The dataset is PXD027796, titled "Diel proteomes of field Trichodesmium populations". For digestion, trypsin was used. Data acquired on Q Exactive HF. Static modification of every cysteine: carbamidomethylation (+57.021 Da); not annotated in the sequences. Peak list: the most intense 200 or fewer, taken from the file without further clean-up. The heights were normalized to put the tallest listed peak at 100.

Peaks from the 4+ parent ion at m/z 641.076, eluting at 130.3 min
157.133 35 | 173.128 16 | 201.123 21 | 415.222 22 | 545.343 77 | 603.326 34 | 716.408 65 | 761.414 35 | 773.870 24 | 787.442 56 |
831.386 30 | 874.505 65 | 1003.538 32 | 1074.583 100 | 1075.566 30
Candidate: no reliable match